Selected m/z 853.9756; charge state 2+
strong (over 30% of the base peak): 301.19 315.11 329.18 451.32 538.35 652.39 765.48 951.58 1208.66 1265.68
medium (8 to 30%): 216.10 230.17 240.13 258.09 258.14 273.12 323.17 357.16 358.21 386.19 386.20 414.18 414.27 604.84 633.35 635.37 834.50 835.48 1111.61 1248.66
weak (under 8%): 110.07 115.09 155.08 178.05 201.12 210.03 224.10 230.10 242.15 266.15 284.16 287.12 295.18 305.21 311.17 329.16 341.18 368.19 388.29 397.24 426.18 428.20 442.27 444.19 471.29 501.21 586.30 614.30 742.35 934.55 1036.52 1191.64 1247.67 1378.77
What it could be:
1. ISGAIGPC[Carbamidomethyl]VSLNSK[TMTpro], firm
Modifications: carbamidomethylation on C8 and a TMTpro tag on K14; Elemental formula: C67[13C]7H128N18[15N]2O23S; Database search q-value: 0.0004; Measured neutral mass: 1705.937 Da
Fragment matches:
155.08	internal GP
201.12	b2+
216.10	internal SGA
230.10	internal PC[Carbamidomethyl]-CO
240.13	b3-H2O+
242.15	internal GAI
258.09	internal PC[Carbamidomethyl]
258.14	b3+
301.19	a4+
305.21	intact tag
311.17	b4-H2O+
315.11	internal GPC[Carbamidomethyl]
329.18	b4+
357.16	internal PC[Carbamidomethyl]V
414.18	internal GPC[Carbamidomethyl]V
414.27	a5+
428.20	internal IGPC[Carbamidomethyl]
442.27	b5+
444.19	internal PC[Carbamidomethyl]VS
451.32	y1+
538.35	y2+
604.84	y8++
633.35	y9++
635.37	y3-NH3+
652.39	y3+
765.48	y4+
834.50	y5-H2O+
835.48	y5-NH3+
934.55	y6-NH3+
951.58	y6+
1111.61	y7+
1191.64	y8-NH3+
1208.66	y8+
1247.67	y9-H2O+
1248.66	y9-NH3+
1265.68	y9+
1378.77	y10+

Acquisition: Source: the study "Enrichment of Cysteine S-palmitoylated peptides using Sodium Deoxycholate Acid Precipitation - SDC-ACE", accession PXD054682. The study covers Acyrthosiphon pisum and Mus musculus. Sample conditions: material: tissue membrane protein fraction (pooled TMT mix of six tissues); tmt channels: kidney, heart, brain, liver, brown adipose tissue, white adipose tissue (2 replicates each), tissue mixture; extract: SDC-ACE enriched de-palmitoylated peptides; method: TMTpro labelling, high pH RP fractionation, Orbitrap Exploris 480, HCD; fraction: high pH fraction 05. The digest was prepared with trypsin. Fragmentation was carried out by HCD.